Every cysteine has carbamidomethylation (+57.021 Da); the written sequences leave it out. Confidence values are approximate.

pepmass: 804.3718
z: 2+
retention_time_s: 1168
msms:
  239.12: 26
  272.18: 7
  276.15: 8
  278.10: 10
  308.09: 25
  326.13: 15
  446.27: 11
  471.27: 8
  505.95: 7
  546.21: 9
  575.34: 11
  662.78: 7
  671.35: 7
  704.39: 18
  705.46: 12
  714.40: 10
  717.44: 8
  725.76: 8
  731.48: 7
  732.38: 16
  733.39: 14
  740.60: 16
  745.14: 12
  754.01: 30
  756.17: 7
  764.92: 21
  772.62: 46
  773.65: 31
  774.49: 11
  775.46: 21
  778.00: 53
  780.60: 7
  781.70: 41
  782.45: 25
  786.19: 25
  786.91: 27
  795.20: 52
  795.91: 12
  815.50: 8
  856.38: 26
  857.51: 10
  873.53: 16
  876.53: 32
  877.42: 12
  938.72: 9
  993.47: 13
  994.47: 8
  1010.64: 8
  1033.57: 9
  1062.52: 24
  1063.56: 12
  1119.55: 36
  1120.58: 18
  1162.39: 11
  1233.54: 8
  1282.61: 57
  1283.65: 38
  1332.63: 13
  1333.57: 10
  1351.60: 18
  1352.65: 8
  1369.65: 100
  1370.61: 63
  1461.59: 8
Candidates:
1) THSYGWTAEEAVEK	99%
Mods: none; Elemental formula: C71H102N18O25; Calculated monoisotopic mass: 1606.7264 Da; Explained intensity: 59%; Backbone bonds with an ion: 13 of 13; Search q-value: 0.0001; Protein match: cysteine desulfurase (Tb11.55.0013, Q386Y7); Stretches of unproven order: none
What each peak is: [(276.15, "y(2)"), (446.27, "y(4)"), (575.34, "y(5)"), (704.39, "y(6)"), (775.46, "y(7)"), (876.53, "y(8)"), (1062.52, "y(9)"), (1119.55, "y(10)"), (1282.61, "y(11)"), (1369.65, "y(12)"), (754.01, "y(13)++"), (239.12, "b(2)"), (326.13, "b(3)"), (546.21, "b(5)"), (732.38, "b(6)"), (1033.57, "b(9)"), (1162.39, "b(10)"), (1233.54, "b(11)"), (1332.63, "b(12)"), (1461.59, "b(13)"), (731.48, "b(13)++"), (1351.60, "y(12)-H2O"), (308.09, "b(3)-H2O"), (471.27, "b(4)-H2O"), (714.40, "b(6)-H2O"), (815.50, "b(7)-H2O"), (795.20, "prec-H2O++"), (877.42, "y(8) isotope"), (1063.56, "y(9) isotope"), (1120.58, "y(10) isotope"), (1283.65, "y(11) isotope"), (1333.57, "b(12) isotope"), (1370.61, "y(12) isotope")]

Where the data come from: The sample was sourced from Trypanosoma brucei brucei TREU927. Sample conditions: strain: TREU927; material: affinity-purified mitoribosomal small subunit assembly intermediate. Digestion: trypsin. Note that the instrument was LTQ Orbitrap Elite. Fragment m/z values are accurate only to about 0.5.